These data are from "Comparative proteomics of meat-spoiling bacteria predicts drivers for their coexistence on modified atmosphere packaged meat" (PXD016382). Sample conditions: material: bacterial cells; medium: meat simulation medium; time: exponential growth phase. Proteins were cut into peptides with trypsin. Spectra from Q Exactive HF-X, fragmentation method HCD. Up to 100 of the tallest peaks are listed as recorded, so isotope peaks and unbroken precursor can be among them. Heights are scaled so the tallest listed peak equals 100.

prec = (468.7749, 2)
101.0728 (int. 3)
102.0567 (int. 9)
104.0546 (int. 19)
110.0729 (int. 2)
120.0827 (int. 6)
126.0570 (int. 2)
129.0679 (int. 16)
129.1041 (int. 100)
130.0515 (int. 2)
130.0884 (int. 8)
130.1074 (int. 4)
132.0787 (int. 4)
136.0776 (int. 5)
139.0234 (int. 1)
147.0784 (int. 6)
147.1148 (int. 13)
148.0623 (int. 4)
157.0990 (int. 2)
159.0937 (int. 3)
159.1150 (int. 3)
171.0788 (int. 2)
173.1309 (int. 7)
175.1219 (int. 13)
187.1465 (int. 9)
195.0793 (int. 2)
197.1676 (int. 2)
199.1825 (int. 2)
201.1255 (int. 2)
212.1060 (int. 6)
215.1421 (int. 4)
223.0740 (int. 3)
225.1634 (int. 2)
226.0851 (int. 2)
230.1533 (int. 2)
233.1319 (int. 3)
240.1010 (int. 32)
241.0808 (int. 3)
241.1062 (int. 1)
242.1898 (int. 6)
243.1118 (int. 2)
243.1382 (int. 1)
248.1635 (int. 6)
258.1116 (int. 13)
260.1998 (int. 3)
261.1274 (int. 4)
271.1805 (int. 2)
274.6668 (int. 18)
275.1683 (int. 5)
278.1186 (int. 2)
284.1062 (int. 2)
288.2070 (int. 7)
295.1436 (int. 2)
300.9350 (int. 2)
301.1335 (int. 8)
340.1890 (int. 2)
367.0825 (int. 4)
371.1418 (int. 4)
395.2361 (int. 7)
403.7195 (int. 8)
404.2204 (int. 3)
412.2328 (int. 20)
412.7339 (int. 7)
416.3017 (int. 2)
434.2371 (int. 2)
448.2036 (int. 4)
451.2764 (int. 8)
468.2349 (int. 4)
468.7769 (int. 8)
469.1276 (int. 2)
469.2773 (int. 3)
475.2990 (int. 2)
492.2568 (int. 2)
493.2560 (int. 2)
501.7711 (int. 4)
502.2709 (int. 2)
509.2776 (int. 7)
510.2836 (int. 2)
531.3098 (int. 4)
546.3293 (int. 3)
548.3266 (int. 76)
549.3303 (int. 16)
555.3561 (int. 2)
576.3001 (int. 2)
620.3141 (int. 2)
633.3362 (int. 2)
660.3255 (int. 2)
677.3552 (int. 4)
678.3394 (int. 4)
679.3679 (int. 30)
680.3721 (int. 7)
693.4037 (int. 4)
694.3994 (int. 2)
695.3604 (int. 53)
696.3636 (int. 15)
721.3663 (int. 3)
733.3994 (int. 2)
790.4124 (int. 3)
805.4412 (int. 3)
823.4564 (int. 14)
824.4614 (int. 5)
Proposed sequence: IKWNFTK
Chance of being right: 99%
Alternative assignments: none in contention
Chemical formula: C46H69N11O10
Precursor error: +13.2 ppm
Explained intensity: 42%
Cleavages seen: 6 of 6
Order not fixed by the main ion series: none
Ion assignments: 147.1148 [y1], 248.1635 [y2], 395.2361 [y3], 509.2776 [y4], 695.3604 [y5], 823.4564 [y6], 412.2328 [y6²⁺], 242.1898 [b2], 129.1041 [y1-H2O], 130.0884 [y1-NH3], 230.1533 [y2-H2O], 492.2568 [y4-NH3], 677.3552 [y5-H2O], 678.3394 [y5-NH3], 805.4412 [y6-H2O], 403.7195 [y6-NH3²⁺], 225.1634 [b2-NH3], 468.7769 [parent²⁺], 448.2036 [int. WNF], 576.3001 [int. KWNF], 120.0827 [imm(F)], 159.0937 [imm(W)], 130.1074 [y1-H2O 13C], 404.2204 [y6-NH3²⁺ 13C], 412.7339 [y6²⁺ 13C], 469.2773 [parent²⁺ 13C], 510.2836 [y4 13C], 696.3636 [y5 13C], 824.4614 [y6 13C]